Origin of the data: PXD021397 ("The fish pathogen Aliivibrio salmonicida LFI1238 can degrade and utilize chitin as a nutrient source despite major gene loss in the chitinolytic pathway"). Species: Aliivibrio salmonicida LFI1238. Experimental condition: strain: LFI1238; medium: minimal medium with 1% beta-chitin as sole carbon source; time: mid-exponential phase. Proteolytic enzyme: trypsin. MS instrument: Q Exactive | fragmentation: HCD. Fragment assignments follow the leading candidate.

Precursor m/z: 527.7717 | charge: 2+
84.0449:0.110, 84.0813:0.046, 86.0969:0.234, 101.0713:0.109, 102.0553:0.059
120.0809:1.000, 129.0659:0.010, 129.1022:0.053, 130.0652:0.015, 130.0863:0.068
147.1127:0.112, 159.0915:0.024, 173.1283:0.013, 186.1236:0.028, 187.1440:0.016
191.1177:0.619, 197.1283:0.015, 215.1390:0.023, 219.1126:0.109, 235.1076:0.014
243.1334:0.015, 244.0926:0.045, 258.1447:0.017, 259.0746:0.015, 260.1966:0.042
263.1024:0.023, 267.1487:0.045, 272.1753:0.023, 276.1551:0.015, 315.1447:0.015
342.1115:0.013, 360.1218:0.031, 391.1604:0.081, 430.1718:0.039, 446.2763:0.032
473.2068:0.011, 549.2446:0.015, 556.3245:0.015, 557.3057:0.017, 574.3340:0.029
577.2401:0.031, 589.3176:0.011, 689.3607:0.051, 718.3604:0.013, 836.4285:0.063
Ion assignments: 120.08 Imm-F, 191.12 a2, 86.10 Imm-L/I, 147.11 y1, 84.04 Imm-Q-NH3, 219.11 b2, 101.07 Imm-Q, 391.16 internal-FDQ, 130.09 y1-NH3, 836.43 y6, 129.10 y1-H2O, 689.36 y5, 84.08 Imm-K-NH3, 244.09 internal-DQ, 260.20 y2, 430.17 internal-DQW, 446.28 y3, 577.24 internal-FDQW, 574.33 y4, 159.09 Imm-W, 263.10 internal-FD, 557.31 y4-NH3, 315.14 internal-QW, 556.32 y4-H2O, 235.11 internal-FD-CO
ID: AFFDQWIK, 99%
PTMs: none; Monoisotopic mass: 1053.5284 Da; Matched intensity: 88%; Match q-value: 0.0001; Source protein: Bacterial extracellular solute-binding protein (VSAL_II0445, B6ER69); Organism: Aliivibrio salmonicida; Neutral mass: 1053.529 Da; Residues the ladder does not order: A1-F2